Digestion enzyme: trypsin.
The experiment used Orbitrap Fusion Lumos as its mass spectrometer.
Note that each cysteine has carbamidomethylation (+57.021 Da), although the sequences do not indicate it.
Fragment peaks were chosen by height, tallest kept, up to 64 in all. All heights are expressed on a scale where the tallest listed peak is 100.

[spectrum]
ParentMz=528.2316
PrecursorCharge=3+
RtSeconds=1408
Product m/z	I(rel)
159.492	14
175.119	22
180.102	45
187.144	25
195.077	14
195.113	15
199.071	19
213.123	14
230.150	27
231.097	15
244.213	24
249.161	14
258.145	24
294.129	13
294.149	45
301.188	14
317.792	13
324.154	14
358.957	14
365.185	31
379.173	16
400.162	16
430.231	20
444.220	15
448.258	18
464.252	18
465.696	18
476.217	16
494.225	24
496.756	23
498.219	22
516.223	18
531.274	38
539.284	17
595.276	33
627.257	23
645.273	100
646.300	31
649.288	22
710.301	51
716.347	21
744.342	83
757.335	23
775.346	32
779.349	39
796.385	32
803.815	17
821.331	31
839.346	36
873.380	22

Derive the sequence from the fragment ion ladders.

In neutral form, the 3+ precursor at m/z 528.2316 has a mass of 1581.673 Da.

The y ladder begins at 19.018 (water plus a proton) and is read from the C-terminus:
y2 294.149: +275.131 = a gap, perhaps F + Q, or K + M(+15.99)
y3 365.185: +71.036 = A
y4 494.225: +129.040 = E
y5 595.276: +101.051 = T
y6 710.301: +115.025 = D
y7 839.346: +129.045 = E
Whole peptide (MH+) minus the last y ion: 743.33 = residues not identified by this step

Starting from a proton (1.007), the b series reads from the N-terminus:
b2 258.145: +257.138 = a gap, perhaps E + K, or R + T
b? 645.273: +387.128 = residues not identified by this step
b? 744.342: +99.069 = V
b? 873.380: +129.038 = E

Together the steps give [257.138 Da][387.128 Da]VEDTEA[275.131 Da], with each open stretch written as its mass.

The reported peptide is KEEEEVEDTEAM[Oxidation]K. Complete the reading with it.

KE accounts for the 257.138 gap (calc. 257.138).
EEE accounts for the 387.128 gap (calc. 387.128).
M[Oxidation]K accounts for the 275.131 gap (calc. 275.130).
The whole peptide comes to 1581.672 Da, against 1581.673 measured.

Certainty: firm
Fragment ions:
* 645.273 = b5
* 744.342 = b6
* 710.301 = y6
* 294.149 = y2
* 531.274 = y5-CH4SO
* 839.346 = y7
* 595.276 = y5
* 775.346 = y7-CH4SO
* 365.185 = y3
* 821.331 = y7-H2O
* 646.300 = y6-CH4SO
* 230.150 = a2
* 258.145 = b2
* 494.225 = y4
* 627.257 = b5-H2O
* 873.380 = b7
* 498.219 = b4-H2O
* 716.347 = a6
* 430.231 = y4-CH4SO
* 476.217 = y4-H2O
* 231.097 = internal TE
* 301.188 = y3-CH4SO